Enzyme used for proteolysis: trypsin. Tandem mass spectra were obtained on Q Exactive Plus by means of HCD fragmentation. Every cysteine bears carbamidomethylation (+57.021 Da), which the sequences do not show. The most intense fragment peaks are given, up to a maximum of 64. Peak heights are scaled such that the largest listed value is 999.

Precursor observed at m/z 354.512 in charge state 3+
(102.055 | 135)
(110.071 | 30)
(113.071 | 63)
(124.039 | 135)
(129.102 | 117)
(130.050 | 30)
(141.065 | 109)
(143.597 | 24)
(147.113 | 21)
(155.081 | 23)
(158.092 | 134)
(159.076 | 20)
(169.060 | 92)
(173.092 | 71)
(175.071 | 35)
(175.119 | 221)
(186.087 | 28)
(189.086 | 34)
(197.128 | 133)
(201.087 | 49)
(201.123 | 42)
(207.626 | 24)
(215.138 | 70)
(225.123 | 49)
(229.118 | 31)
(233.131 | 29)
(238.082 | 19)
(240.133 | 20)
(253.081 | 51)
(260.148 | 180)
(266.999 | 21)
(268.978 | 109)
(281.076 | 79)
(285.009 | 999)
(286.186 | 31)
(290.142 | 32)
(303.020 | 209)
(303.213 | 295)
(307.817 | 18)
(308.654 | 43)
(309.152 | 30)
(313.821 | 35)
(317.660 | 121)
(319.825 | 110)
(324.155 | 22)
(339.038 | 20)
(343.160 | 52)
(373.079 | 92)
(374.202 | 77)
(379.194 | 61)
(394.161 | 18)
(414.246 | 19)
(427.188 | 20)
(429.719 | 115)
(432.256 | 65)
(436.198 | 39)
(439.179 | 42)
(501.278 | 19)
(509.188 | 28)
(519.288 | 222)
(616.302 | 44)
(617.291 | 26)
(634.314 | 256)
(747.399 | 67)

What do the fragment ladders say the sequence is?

The neutral mass of the precursor (m/z 354.512, 3+) is 1060.514 Da.

Beginning at water plus a proton (19.018), read the y ions from the C-terminus:
y1 175.119: +156.101 = R
y2 303.213: +128.094 = K
y3 432.256: +129.043 = E
y4 519.288: +87.032 = S
y5 634.314: +115.026 = D
y6 747.399: +113.085 = L/I
From the end of the y ladder to the whole peptide (MH+): 314.12 = tentatively Q + W, order unknown

Putting the steps together: [314.12]LDSEKR. This is not a full sequence. L is written for L/I.

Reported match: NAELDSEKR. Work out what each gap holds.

Gap 314.12 -> NAE (314.123)
Total: 1060.515 Da calculated, 1060.514 Da from the precursor.

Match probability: 99%
Peak identities: 175.119 (y1+ +R); 303.213 (y2+ +K); 432.256 (y3+ +E); 519.288 (y4+ +S); 260.148 (y4++); 634.314 (y5+ +D); 317.660 (y5++); 747.399 (y6+ +L); 374.202 (y6++); 186.087 (b2+ +NA); 286.186 (y2-NH3+); 143.597 (y2-NH3++); 414.246 (y3-H2O+); 207.626 (y3-H2O++); 501.278 (y4-H2O+); 616.302 (y5-H2O+); 617.291 (y5-NH3+); 308.654 (y5-H2O++); 429.719 (y7-H2O++); 169.060 (b2-NH3+); 158.092 (a2+); 102.055 (imm E)